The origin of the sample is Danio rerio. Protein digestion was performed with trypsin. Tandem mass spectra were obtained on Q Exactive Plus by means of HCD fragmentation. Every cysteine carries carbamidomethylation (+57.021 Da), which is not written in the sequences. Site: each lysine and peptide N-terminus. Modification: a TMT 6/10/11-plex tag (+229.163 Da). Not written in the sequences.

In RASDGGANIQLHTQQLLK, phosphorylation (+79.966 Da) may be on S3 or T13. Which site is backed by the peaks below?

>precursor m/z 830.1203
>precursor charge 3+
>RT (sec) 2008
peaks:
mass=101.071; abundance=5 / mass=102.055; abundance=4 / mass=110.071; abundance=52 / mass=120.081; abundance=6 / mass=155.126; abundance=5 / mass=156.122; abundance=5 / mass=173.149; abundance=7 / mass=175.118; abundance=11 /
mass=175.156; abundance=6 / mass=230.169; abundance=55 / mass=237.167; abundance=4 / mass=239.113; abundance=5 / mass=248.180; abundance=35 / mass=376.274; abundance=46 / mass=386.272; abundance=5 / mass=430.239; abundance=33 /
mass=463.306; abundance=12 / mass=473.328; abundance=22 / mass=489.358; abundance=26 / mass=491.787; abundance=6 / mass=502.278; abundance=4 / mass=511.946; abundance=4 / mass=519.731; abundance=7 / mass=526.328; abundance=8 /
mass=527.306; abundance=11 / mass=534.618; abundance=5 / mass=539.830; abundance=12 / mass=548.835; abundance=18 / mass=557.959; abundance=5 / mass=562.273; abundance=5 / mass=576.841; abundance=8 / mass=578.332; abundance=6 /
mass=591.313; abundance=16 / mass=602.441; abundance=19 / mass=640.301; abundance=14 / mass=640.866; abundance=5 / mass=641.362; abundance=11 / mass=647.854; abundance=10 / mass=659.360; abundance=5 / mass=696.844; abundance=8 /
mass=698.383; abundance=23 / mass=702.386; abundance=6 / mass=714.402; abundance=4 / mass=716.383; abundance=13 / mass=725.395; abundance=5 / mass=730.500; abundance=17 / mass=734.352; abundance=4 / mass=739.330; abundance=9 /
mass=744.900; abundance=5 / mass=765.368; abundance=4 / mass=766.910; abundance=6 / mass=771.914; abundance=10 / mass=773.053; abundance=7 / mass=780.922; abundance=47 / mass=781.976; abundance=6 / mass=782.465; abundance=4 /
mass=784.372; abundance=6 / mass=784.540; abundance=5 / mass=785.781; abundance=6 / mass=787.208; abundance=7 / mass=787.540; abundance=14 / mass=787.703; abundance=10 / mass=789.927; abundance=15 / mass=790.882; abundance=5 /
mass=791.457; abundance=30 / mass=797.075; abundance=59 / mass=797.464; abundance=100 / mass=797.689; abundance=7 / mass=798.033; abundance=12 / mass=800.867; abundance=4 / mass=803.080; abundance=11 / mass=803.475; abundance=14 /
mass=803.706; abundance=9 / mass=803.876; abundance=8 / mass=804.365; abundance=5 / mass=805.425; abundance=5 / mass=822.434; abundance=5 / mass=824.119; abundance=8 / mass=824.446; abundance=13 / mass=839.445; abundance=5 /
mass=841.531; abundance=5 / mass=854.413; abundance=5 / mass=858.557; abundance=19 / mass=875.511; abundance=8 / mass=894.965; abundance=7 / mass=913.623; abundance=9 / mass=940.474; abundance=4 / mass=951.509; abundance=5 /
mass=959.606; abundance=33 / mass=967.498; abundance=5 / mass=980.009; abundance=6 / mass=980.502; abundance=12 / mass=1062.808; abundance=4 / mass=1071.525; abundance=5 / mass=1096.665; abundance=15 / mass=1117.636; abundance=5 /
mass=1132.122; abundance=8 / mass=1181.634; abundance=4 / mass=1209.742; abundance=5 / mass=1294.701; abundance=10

The peptide is RAS(ph)DGGANIQLHTQQLLK, with the modification on S3. Looking at y7^2 at 548.835, y6 at 959.606 and y7 at 1096.665, the match is with S3, not with T13.

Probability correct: 99%
What each peak is: 797.464 parent-98^3 | 230.169 cleaved tag | 110.071 imm H | 376.274 y1 | 959.606 y6 | 489.358 y2 | 602.441 y3 | 858.557 y5 | 548.835 y7^2 | 730.500 y4 | 591.313 b10-98^2 | 1096.665 y7 | 640.301 b10^2 | 824.446 parent-17^3 | 716.383 b12-98^2 | 539.830 y7-18^2 | 647.854 b11-98^2 | 1294.701 b11-98 | 739.330 b4 | 875.511 y14^2 | 696.844 b11^2 | 824.119 parent-18^3 | 526.328 b3-98 | 519.731 b8^2 | 894.965 b15-98^2 | 766.910 b13-98^2 | 101.071 imm Q | 386.272 b1 | 239.113 internal-HT | 841.531 y5-17 | 951.509 b16-98^2 | 1209.742 y8 | 765.368 b12^2 | 940.474 b8-98